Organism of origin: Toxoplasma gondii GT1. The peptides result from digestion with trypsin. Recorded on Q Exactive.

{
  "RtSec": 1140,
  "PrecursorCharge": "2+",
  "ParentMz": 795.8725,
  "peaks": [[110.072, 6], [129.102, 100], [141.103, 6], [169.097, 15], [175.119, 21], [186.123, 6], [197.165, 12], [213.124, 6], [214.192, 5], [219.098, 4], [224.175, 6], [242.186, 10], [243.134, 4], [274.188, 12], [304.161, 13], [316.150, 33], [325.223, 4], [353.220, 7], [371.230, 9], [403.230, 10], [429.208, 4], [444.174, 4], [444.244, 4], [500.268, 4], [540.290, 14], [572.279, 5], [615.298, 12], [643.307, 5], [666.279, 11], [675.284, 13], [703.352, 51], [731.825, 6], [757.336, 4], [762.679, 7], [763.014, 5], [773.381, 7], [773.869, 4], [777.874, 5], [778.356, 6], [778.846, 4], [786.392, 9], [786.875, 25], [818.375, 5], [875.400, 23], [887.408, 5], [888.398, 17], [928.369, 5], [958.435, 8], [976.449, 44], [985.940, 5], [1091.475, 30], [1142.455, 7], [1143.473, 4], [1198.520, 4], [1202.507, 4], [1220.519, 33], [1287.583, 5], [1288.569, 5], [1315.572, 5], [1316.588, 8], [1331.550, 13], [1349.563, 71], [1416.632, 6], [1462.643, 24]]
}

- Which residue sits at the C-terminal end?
  It is arginine (R).

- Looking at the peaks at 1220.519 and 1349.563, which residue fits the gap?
  The residue matching the gap of 129.044 is glutamate (E), residue mass 129.043.

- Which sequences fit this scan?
  KIEEDTGDYHVER (prob. 99%)

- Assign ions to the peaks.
  110.072 imm(H), 175.119 y1, 214.192 a2, 224.175 b2-H2O, 242.186 b2, 243.134 int. IE, 304.161 y2, 353.220 b3-H2O, 371.230 b3, 403.230 y3, 500.268 b4, 540.290 y4, 615.298 b5, 666.279 y11-H2O++, 675.284 y11++, 703.352 y5, 731.825 y12++, 786.875 precursor-H2O++, 818.375 y6, 875.400 y7, 888.398 b8, 958.435 y8-H2O, 976.449 y8, 1091.475 y9, 1202.507 y10-H2O, 1220.519 y10, 1287.583 b11, 1331.550 y11-H2O, 1349.563 y11, 1416.632 b12, 1462.643 y12

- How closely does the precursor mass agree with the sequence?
  The theoretical m/z is 795.8734, which gives an error of -1.1 ppm.

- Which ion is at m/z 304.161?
  m/z 304.161 corresponds to y2, i.e. the last 2 residues (ER), charge 1+.